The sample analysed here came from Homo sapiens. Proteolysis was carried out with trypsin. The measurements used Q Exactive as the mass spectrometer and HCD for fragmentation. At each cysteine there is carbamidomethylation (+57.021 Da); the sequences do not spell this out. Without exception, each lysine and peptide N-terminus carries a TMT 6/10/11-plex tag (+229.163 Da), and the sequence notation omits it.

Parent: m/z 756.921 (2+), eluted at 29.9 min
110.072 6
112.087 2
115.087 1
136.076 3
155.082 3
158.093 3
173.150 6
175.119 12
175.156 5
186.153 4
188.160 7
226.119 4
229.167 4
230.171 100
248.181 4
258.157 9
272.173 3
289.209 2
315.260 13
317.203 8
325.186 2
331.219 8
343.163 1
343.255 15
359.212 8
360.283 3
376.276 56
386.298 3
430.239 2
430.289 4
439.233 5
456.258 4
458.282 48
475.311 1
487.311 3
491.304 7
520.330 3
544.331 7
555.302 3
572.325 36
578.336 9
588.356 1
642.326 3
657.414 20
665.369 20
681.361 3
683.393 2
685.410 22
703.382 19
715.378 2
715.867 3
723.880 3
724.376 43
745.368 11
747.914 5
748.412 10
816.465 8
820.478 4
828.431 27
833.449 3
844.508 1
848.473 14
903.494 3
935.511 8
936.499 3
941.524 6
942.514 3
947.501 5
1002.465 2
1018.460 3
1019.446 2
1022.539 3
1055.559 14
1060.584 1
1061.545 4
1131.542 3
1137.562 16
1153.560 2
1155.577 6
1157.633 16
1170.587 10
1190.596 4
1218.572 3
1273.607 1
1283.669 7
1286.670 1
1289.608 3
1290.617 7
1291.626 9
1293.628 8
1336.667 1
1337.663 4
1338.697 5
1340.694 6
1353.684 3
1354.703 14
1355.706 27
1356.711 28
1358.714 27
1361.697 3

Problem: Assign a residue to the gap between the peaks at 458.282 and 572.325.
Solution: Between the peaks lies a gap of 114.043, matching asparagine (N), for which the residue mass is 114.043.

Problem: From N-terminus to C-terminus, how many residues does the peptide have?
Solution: The peptide is 9 residues long.

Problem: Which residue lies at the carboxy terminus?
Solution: Lysine (K)

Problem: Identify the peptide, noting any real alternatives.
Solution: LDNIYSSDK
Match probability: 99%

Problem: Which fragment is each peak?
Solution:
136.076: immonium Y
230.171: tag ion
315.260: a1
343.163: internal DNI
343.255: b1
376.276: y1
430.289: a2
458.282: b2
491.304: y2
544.331: a3
555.302: b3-17
572.325: b3
578.336: y3
657.414: a4
665.369: y4
685.410: b4
747.914: precursor-18^2+
748.412: precursor-17^2+
820.478: a5
828.431: y5
848.473: b5
935.511: b6
941.524: y6
1022.539: b7
1055.559: y7
1137.562: b8
1153.560: y8-17
1170.587: y8

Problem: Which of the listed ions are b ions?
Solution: b1, b2, b3, b4, b5, b6, b7 and b8.

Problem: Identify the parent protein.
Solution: Apolipoprotein B-100 (APOB, P04114), residues 1770 to 1778.

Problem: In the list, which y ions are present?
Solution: y1, y2, y3, y4, y5, y6, y7 and y8.

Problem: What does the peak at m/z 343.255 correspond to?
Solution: The ion b1 accounts for m/z 343.255: the first residue (L), charge 1+.